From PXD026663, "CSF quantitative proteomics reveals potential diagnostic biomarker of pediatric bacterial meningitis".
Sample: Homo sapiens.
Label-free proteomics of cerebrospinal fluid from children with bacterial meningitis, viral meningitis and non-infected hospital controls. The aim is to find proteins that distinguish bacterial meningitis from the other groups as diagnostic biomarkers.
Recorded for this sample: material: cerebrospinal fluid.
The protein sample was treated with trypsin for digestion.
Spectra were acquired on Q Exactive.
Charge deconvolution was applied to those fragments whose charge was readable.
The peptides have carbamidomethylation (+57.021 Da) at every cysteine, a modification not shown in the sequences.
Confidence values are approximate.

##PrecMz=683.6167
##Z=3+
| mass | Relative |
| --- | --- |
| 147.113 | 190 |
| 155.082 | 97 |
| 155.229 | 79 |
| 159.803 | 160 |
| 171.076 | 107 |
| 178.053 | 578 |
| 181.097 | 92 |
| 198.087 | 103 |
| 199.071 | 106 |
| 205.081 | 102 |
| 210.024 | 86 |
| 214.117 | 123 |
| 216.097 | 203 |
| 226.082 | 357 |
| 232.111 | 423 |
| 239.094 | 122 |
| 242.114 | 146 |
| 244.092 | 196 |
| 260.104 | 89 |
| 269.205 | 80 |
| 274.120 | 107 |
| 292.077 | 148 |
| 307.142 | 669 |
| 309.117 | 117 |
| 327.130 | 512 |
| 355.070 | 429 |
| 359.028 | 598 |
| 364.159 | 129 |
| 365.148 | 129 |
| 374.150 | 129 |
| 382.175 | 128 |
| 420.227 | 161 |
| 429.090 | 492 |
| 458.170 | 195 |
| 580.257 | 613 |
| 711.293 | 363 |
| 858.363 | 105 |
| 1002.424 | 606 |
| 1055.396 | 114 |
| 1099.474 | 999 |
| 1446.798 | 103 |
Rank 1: ENTMCVNTPGSFMCICK
Posterior probability: 99%
Elemental formula: C82H133N23O28S5 | Monoisotopic mass: 2047.8294 Da | Precursor error: -0.5 ppm | Cleavages seen: 9 of 16 | Order taken from the database: E1-N2, T3-T8, G10-S11
Assignments: 147.113 = y1, 155.082 = internal PG, 214.117 = internal VN, 216.097 = a2, 226.082 = b2-H2O, 232.111 = internal CV-CO, 242.114 = internal PGS, 244.092 = b2, 260.104 = internal CV, 274.120 = internal CI, 292.077 = internal MC, 307.142 = y2, 327.130 = b3-H2O, 374.150 = internal CVN, 420.227 = y3, 458.170 = b4-H2O, 580.257 = y4, 711.293 = y5, 858.363 = y6, 1002.424 = y8, 1099.474 = y9